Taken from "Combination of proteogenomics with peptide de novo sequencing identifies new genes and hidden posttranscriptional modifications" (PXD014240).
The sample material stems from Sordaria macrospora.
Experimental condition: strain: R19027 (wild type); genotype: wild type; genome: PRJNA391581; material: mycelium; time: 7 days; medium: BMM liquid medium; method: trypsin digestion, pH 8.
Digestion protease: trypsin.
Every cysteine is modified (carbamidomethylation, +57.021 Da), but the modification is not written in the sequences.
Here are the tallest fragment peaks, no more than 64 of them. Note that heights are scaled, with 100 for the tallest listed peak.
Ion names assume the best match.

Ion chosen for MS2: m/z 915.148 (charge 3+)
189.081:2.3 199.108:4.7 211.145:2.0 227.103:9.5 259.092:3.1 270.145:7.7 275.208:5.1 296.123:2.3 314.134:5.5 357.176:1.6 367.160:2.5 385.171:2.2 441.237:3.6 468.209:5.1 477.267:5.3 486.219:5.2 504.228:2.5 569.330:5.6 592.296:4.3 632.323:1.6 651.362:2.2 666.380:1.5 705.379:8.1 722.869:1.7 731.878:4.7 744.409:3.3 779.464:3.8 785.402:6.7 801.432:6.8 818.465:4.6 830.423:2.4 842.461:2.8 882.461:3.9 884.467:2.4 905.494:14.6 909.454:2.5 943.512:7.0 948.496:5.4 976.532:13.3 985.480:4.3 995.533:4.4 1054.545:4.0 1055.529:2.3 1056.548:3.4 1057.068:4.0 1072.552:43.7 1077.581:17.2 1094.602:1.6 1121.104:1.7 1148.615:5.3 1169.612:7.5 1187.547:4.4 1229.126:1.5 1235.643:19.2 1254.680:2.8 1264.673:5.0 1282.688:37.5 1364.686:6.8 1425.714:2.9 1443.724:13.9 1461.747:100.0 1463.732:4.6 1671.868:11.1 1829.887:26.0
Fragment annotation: 275.208 y2; 477.267 y4; 592.296 y5; 705.379 y6; 818.465 y7; 905.494 y8; 976.532 y9; 1077.581 y10; 1148.615 y11; 1235.643 y12; 1364.686 y13; 1461.747 y14; 1671.868 y16; 1056.548 y20 2+; 504.228 b5; 632.323 b6; 830.423 b8; 943.512 b9; 1072.552 b10; 1169.612 b11; 1282.688 b12; 884.467 b17 2+; 801.432 y7-NH3; 1443.724 y14-H2O; 722.869 y14-NH3 2+; 948.496 y18-H2O 2+; 270.145 b3-H2O; 357.176 b4-H2O; 486.219 b5-H2O; 1054.545 b10-H2O; 1055.529 b10-NH3; 1264.673 b12-H2O; 199.108 int PT; 211.145 int PL; 227.103 int EP; 296.123 int PES-H2O; 314.134 int PES; 385.171 int PESA; 441.237 int PTLE
Sequences that fit:
- STVSEKPTLEPLPESATASILDSDKK, probability 0.99
Chemical formula: C118H199N29O45 | Theoretical neutral mass: 2742.4175 Da | Backbone bonds with an ion: 18 of 25 | Protein match: UDP-N-acetylglucosamine diphosphorylase (SMACR_12608, A0A8S9A7S6) | Protein's organism: Sordaria macrospora | Termini: one end was not made by the enzyme | Stretches of unproven order: S1-E5, P7-T8, S23-D24